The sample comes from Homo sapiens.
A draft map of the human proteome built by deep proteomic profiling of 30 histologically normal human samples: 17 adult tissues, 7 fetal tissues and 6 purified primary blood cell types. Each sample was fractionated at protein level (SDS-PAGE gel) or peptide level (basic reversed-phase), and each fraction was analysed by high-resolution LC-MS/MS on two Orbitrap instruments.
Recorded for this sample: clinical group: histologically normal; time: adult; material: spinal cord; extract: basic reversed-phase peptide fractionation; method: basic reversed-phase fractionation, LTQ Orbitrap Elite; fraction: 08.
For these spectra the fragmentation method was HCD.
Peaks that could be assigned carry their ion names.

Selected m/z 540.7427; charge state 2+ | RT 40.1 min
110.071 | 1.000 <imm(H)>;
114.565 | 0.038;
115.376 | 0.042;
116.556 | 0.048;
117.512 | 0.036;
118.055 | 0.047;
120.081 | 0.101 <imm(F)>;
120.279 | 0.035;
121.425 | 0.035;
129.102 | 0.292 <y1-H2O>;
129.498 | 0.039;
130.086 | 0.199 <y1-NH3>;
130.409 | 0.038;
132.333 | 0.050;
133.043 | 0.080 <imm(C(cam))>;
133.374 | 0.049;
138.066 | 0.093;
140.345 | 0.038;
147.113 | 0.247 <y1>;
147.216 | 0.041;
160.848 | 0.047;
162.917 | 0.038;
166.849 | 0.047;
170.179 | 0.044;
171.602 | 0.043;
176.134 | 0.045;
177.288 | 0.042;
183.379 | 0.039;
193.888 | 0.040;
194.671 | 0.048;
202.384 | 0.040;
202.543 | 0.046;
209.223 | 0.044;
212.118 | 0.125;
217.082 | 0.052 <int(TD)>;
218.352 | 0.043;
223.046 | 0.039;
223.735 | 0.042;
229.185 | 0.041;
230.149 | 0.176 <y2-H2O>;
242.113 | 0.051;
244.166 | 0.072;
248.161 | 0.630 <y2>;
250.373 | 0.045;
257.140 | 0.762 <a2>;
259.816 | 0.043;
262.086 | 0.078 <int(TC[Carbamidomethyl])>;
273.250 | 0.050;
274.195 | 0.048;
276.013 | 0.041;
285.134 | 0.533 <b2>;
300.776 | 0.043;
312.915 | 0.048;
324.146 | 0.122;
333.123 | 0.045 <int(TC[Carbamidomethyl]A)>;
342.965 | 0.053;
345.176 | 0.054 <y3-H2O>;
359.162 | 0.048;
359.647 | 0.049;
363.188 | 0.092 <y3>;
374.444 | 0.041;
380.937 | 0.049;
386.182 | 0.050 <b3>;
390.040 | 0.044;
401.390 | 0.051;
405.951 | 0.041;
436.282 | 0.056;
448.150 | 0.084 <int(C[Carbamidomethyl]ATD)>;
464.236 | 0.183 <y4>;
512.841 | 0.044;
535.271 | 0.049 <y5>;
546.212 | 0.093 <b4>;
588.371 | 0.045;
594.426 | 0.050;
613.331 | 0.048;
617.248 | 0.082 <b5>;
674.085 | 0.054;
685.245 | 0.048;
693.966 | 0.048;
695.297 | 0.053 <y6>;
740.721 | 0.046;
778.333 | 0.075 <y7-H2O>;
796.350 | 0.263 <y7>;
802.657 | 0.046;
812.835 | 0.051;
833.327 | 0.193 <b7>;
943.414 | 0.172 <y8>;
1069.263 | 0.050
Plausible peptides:
* HFTC[Carbamidomethyl]ATDTK (prob. 0.99)
PTMs: carbamidomethylation on C4; Molecular formula: C45H69N13O16S; Precursor mass error: +0.2 ppm; Intensity explained: 65%; Bond coverage: 8 of 8; Neutral mass: 1079.471 Da; Order not shown by the fragments: none